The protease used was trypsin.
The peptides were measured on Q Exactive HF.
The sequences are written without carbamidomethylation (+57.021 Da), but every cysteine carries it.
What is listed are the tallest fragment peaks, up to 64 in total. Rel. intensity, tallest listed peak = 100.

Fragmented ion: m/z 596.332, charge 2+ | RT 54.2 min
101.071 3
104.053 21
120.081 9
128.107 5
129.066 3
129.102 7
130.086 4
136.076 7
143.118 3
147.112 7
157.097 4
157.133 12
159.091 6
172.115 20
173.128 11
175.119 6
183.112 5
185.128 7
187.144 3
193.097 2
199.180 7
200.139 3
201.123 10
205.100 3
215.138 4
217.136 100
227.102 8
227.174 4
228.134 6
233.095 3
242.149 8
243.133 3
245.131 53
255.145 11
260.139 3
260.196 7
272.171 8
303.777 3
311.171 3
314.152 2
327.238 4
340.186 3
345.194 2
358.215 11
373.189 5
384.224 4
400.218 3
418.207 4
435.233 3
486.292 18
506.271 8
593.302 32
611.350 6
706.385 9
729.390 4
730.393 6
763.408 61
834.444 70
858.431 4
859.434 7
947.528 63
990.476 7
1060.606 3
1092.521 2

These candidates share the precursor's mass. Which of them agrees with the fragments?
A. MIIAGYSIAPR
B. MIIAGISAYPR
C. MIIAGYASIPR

The answer is MIIAGISAYPR, option B. Totals of matched b and y ions: 9 for A, 12 for B and 9 for C.

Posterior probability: 0.99
Ions assigned: 175.119 y1; 272.171 y2; 435.233 y3; 506.271 y4; 593.302 y5; 706.385 y6; 763.408 y7; 834.444 y8; 947.528 y9; 1060.606 y10; 245.131 b2; 358.215 b3; 255.145 y2-NH3; 418.207 y3-NH3; 217.136 a2; 101.071 int AG-CO; 129.066 int AG; 157.133 int IA-CO; 173.128 int IS-CO; 183.112 int IS-H2O; 185.128 int IA; 199.180 int II-CO; 201.123 int IS; 227.174 int II; 242.149 int IAG; 104.053 imm M; 136.076 imm Y